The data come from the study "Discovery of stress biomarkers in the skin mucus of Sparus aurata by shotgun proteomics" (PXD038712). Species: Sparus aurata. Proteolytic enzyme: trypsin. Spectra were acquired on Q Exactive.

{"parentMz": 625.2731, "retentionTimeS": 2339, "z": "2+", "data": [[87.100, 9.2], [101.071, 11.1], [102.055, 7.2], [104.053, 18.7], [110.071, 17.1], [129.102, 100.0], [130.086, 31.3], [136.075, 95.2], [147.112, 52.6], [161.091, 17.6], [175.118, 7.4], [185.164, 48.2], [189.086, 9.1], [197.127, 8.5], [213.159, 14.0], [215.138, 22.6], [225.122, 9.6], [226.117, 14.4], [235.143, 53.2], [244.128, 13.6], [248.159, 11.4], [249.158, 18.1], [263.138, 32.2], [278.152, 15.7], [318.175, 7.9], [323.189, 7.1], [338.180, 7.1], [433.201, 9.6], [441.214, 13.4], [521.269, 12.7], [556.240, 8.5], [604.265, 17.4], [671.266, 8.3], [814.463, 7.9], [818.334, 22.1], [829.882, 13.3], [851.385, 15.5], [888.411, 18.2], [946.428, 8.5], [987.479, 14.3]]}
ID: TSDKFDDYMK
Certainty: high, 99%
Modifications: none | Error: -1.3 ppm | Explained intensity: 48%
Identified fragments:
129.102: y1-H2O
136.075: imm. Y
147.112: y1
130.086: y1-NH3
818.334: y6
104.053: imm. M
161.091: a2
278.152: y2
441.214: y3
189.086: b2
946.428: y7
556.240: y4
671.266: y5